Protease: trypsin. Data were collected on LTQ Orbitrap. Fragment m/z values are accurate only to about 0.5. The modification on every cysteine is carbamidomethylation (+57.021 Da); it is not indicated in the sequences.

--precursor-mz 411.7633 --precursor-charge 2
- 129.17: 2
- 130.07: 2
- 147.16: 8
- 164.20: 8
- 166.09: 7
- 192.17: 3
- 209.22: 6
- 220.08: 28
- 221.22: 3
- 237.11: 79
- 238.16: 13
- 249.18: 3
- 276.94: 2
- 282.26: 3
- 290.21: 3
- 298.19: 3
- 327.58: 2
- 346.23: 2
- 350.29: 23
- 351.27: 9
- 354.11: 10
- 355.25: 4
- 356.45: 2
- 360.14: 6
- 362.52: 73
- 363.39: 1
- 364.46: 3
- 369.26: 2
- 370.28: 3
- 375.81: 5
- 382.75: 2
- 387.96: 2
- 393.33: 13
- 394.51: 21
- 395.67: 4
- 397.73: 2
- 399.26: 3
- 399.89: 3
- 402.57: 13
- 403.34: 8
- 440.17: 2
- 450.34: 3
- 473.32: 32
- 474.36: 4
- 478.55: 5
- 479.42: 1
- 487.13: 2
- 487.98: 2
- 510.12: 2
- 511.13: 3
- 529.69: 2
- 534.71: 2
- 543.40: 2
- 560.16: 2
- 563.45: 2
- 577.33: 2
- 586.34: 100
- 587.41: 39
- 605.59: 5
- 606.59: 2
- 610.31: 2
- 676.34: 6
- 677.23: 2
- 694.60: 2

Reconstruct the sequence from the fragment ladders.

Taking the precursor at m/z 411.7633 with its charge of 2+, we get a neutral mass of 821.512 Da.

The y ladder begins at 19.018 (water plus a proton) and is read from the C-terminus:
y1 147.16: +128.14 = K/Q
y? 360.14: +212.98 = a gap (could be G + R, or N + V, in either order)
y? 473.32: +113.18 = L/I
y? 586.34: +113.02 = L/I
From the final y ion to the full peptide (MH+): 236.18 = a gap (could be H + V, in either order)

Start at 1.007 (a proton) and follow the b series from the N-terminus:
b2 237.11: +236.10 = a gap (could be H + V, in either order)
b3 350.29: +113.18 = L/I
b? 676.34: +326.05 = a mass that would fit Y + Y
Subtract the last b ion from the whole peptide (MH+, less water): 128.17 = K/Q

Combined: [236.10 Da]LL[212.98 Da](K/Q). These steps give only the mass of each gap. Leu and Ile weigh the same, so both are written L.

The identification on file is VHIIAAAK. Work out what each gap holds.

VH accounts for the 236.10 gap (calc. 236.127).
AAA accounts for the 212.98 gap (calc. 213.111).
The whole peptide comes to 821.512 Da, against 821.512 measured.

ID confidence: near certain
Annotation:
y_1: 147.16
y_4: 360.14
y_5: 473.32
y_6: 586.34
y_7^2: 362.52
b_2: 237.11
b_3: 350.29
b_7: 676.34
y_1-18: 129.17
b_2-17: 220.08
a_2: 209.22
p-18^2: 402.57
y_5 isotope: 474.36
y_6 isotope: 587.41
b_7 isotope: 677.23